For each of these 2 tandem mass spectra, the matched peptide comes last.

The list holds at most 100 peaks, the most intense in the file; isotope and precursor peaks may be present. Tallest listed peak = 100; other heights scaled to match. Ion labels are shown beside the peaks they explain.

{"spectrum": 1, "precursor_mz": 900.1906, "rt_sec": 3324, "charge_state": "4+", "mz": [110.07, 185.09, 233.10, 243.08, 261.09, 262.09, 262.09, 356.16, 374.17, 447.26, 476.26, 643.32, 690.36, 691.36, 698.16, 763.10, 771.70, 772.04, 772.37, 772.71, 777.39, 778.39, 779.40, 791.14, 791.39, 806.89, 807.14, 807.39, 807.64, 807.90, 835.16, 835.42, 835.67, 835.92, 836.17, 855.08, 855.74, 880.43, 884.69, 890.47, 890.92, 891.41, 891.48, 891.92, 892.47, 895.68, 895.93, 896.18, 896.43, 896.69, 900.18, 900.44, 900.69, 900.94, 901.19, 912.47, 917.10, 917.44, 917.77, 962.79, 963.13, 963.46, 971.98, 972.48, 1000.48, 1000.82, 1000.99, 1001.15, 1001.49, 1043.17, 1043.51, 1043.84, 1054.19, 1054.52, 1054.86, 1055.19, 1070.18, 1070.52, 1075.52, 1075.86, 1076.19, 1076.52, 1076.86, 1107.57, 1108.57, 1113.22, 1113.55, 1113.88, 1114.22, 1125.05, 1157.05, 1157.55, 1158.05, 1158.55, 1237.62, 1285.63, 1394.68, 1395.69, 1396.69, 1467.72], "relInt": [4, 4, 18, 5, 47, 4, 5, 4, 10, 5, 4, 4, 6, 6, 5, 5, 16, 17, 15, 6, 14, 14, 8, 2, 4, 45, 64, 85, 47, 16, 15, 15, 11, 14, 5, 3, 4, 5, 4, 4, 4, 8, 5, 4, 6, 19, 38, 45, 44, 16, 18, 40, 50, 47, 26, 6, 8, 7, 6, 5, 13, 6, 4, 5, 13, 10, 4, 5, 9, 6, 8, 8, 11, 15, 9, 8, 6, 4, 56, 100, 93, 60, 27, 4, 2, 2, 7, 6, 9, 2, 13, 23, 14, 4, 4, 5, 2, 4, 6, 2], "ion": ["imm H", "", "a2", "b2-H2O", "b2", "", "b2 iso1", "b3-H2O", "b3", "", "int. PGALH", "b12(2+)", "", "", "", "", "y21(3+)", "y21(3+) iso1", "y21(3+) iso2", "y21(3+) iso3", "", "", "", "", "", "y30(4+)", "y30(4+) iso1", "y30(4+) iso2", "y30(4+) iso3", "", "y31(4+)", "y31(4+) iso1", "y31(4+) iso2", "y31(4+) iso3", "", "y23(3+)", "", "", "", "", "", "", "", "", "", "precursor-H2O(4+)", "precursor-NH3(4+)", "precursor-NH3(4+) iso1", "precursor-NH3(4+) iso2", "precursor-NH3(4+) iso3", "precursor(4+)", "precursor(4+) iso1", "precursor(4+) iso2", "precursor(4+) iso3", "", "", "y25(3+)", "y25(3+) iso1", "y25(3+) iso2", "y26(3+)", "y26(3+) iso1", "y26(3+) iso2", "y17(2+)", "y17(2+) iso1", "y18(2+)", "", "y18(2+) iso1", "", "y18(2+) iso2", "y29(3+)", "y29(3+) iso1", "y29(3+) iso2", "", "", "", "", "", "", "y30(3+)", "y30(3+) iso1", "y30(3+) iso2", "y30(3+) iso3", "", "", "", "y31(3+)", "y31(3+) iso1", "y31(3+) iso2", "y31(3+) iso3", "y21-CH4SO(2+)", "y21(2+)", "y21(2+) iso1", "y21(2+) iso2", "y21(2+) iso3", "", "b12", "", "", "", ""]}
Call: EMLPGALHGELHPSEGPWGAPREDM[+15.9949]TPLNLSSR
Match confidence: 90%
Lower-ranked matches: none
Error: +5.3 ppm | Share of listed intensity explained: 81% | Measured neutral mass: 3596.733 Da | Residues whose order the peaks leave open: E1-M2, G5-L7, G9-E10, L11-H12, P13-E15, P17-R33

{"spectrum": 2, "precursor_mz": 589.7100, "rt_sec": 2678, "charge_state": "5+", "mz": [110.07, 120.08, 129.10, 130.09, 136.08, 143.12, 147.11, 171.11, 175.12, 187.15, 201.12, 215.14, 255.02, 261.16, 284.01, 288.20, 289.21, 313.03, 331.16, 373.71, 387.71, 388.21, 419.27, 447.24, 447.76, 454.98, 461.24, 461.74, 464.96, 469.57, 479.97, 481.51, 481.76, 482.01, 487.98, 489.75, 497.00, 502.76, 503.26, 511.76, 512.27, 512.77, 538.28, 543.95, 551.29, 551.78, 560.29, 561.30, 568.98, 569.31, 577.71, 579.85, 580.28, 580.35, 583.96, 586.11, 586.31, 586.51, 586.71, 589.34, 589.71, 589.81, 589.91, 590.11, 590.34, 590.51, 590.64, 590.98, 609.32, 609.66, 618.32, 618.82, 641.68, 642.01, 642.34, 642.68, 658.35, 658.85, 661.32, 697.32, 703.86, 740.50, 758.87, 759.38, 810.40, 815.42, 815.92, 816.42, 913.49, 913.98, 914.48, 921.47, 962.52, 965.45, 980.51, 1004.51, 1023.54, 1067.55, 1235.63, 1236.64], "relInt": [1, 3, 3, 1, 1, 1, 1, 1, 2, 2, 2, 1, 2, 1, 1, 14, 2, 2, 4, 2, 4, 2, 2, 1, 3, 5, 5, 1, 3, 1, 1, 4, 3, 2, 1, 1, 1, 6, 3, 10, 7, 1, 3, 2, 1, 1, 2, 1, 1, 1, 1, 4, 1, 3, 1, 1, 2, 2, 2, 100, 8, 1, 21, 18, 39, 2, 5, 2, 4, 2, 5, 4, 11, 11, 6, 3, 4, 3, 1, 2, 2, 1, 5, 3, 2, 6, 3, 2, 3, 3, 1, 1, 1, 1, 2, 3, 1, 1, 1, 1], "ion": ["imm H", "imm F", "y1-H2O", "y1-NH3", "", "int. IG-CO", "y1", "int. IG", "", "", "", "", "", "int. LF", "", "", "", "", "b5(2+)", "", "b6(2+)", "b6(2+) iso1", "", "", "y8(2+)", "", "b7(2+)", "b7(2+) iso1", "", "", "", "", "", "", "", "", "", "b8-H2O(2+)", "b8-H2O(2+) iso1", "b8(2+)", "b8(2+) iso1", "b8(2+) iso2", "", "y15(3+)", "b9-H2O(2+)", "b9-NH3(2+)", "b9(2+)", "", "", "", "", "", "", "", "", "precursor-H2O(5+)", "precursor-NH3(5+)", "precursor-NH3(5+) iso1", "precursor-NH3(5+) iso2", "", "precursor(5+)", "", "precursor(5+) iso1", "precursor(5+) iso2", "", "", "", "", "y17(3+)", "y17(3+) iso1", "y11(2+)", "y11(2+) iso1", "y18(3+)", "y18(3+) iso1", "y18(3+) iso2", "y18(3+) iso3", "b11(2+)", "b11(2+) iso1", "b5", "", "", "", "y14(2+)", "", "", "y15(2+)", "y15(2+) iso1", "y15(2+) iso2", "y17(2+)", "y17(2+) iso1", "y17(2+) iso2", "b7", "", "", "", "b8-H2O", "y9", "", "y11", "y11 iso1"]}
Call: THRHELFTPPVIGSHPDESGSKFQLK
Match confidence: 99%
Lower-ranked matches: none
Error: +4.9 ppm | Share of listed intensity explained: 46% | Measured neutral mass: 2943.514 Da | Residues whose order the peaks leave open: T1-E5, P10-V11, G13-H15, P16-D17, S19-L25

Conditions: Sample from Homo sapiens. Digestion: trypsin. Spectra were acquired by HCD fragmentation.